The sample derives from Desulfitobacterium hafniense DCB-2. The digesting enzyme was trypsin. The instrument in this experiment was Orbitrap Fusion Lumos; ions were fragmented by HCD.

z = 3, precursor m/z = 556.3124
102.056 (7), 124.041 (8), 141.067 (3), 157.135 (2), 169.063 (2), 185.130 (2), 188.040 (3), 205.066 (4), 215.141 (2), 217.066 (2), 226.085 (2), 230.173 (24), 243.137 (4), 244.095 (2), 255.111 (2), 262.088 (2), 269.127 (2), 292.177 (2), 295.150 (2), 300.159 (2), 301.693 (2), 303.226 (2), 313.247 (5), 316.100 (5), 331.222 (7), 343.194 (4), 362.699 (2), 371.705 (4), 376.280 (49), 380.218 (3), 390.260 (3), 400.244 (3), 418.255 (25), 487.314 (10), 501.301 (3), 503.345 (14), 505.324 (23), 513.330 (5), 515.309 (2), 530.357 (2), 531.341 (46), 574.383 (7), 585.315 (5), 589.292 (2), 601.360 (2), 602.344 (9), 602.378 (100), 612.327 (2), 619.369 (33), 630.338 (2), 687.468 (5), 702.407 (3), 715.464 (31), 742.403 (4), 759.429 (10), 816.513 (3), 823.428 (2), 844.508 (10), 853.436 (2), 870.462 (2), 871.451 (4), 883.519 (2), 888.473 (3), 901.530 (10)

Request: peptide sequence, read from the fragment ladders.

The precursor ion (m/z 556.3124, charge 3+) has a neutral mass of 1665.915 Da.

y ions read from the C-terminal end; the starting point is water plus a proton (19.018):
y1 376.280: +357.262 = K(+229.16)
y2 505.324: +129.044 = E
y3 619.369: +114.045 = N
y5 823.428: +204.059 = a gap, perhaps G + M(+15.99)
MH+ - last y ion: 843.49 = an unassigned stretch

b ladder (N-terminus first), start = proton (1.007):
b1 331.222: +330.215 = T with the terminal +229.16
b2 418.255: +87.033 = S
b3 531.341: +113.086 = L/I
b4 602.378: +71.037 = A
b5 715.464: +113.086 = L/I
b6 844.508: +129.044 = E
b7 901.530: +57.022 = G

Between the cleavages of b 901.530 and y 619.369, by the precursor mass: 147.03 = M(+15.99)

Spectrum assigned to [+229.1629]-TSIALEGM[+15.9949]NEK[+229.1629] (calc. 1665.901 Da). The steps do not tell L from I, so the letters chosen there are not shown by the ladders.

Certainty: 99%
Matched peaks:
376.280  y1 +K[+229.1629]
505.324  y2 +E
619.369  y3 +N
823.428  y5 +GM[+15.9949]
331.222  b1 +[+229.1629]-T
418.255  b2 +S
531.341  b3 +I
602.378  b4 +A
715.464  b5 +L
844.508  b6 +E
901.530  b7 +G
487.314  y2-H2O
601.360  y3-H2O
602.344  y3-NH3
702.407  y4-CH4SO
759.429  y5-CH4SO
888.473  y6-CH4SO
400.244  b2-H2O
513.330  b3-H2O
883.519  b7-H2O
303.226  a1
390.260  a2
503.345  a3
574.383  a4
687.468  a5
816.513  a6
157.135  int IA-CO
185.130  int IA
205.066  int GM[+15.9949]
215.141  int LE-CO
226.085  int NE-H2O
243.137  int LE
244.095  int NE
262.088  int M[+15.9949]N
300.159  int LEG
102.056  Imm-E
230.173  whole tag